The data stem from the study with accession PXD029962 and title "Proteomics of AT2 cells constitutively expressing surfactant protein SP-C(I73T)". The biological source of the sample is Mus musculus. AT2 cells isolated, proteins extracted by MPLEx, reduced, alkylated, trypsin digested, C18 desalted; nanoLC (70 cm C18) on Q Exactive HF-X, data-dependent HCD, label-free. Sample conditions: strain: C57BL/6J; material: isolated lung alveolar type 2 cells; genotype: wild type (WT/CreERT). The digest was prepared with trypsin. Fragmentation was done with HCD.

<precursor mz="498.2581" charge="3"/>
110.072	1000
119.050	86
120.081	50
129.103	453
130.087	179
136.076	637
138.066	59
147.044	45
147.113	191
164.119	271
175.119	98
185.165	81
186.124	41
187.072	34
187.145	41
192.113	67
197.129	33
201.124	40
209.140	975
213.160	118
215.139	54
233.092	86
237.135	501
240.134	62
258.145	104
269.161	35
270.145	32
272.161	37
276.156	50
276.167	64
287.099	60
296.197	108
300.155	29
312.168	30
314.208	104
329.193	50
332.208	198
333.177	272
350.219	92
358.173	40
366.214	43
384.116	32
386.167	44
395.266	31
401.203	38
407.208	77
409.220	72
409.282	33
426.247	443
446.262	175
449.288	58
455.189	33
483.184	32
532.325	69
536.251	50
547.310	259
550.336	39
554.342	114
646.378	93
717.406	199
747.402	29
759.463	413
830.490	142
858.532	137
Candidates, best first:
#1 YNGDNVIYKPPGR: 0.99
Molecular formula: C67H101N19O20
Theoretical neutral mass: 1491.7470 Da
Precursor mass error: +3.6 ppm
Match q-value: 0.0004
Order not shown by the fragments: Y1-V6, P11-G12
Peak labels: Imm-Y at 136.076, y4 at 426.247, y6 at 717.406, y7 at 830.490, y5 at 554.342, y1 at 175.119, y4-NH3 at 409.220, y3 at 329.193, y5-NH3^2+ at 269.161, y3-NH3 at 312.168
Apparently also in the isolation window: HVLVTLGEK (2+), giving y1 at 147.113, b2 at 237.135, y2 at 276.156, y3 at 333.177, b3 at 350.219, y4 at 446.262, b4 at 449.288, y5 at 547.310, b5 at 550.336, y6 at 646.378, y7 at 759.463, y8 at 858.532